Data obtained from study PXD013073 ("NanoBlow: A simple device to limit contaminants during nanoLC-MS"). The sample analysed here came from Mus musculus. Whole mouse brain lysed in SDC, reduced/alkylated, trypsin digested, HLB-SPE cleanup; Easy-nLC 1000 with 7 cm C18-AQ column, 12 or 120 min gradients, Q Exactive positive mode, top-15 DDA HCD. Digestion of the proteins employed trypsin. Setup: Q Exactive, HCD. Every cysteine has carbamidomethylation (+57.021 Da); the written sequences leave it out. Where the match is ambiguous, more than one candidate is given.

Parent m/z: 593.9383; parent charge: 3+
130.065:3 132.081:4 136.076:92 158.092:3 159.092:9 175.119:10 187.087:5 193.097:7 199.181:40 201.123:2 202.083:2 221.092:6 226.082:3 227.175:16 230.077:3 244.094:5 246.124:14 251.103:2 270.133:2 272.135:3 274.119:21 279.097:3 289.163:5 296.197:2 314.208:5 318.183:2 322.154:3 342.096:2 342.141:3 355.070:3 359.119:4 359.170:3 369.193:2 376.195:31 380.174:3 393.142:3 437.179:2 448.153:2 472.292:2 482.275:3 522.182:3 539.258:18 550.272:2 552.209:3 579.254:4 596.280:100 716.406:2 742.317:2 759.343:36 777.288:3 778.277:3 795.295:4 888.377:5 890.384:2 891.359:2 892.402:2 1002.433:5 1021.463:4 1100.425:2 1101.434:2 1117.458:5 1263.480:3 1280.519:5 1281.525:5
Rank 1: LISWYDNEYGYSNR, very strong
PTMs: none | Elemental formula: C81H110N20O26 | Calculated mass: 1778.7900 Da | Share of listed intensity explained: 89% | Backbone bonds with an ion: 11 of 13 | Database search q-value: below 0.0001 | Measured neutral mass: 1778.793 Da | Stretches of unproven order: N7-E8
What each peak is:
130.065 3 none
132.081 4 none
136.076 92 imm Y
158.092 3 y1-NH3
159.092 9 imm W
175.119 10 y1
187.087 5 none
193.097 7 int YG-CO
199.181 40 a2
201.123 2 int IS
202.083 2 int SN
221.092 6 int YG
226.082 3 int NE-H2O
227.175 16 b2
230.077 3 int DN
244.094 5 int NE
246.124 14 int SW-CO
251.103 2 int YS
270.133 2 y4++
272.135 3 y2-NH3
274.119 21 int SW
279.097 3 int YD
289.163 5 y2
296.197 2 b3-H2O
314.208 5 b3
318.183 2 none
322.154 3 none
342.096 2 none
342.141 3 none
355.070 3 none
359.119 4 int DNE
359.170 3 y3-NH3
369.193 2 none
376.195 31 y3
380.174 3 y6++
393.142 3 int YDN
437.179 2 none
448.153 2 none
472.292 2 none
482.275 3 b4-H2O
522.182 3 int YDNE
539.258 18 y4
550.272 2 none
552.209 3 int SWYD
579.254 4 y5-NH3
596.280 100 y5
716.406 2 none
742.317 2 y6-NH3
759.343 36 y6
777.288 3 none
778.277 3 none
795.295 4 none
888.377 5 none
890.384 2 none
891.359 2 none
892.402 2 none
1002.433 5 y8
1021.463 4 b8
1100.425 2 y9-NH3
1101.434 2 y9-NH3 isotope
1117.458 5 y9
1263.480 3 none
1280.519 5 y10
1281.525 5 y10 isotope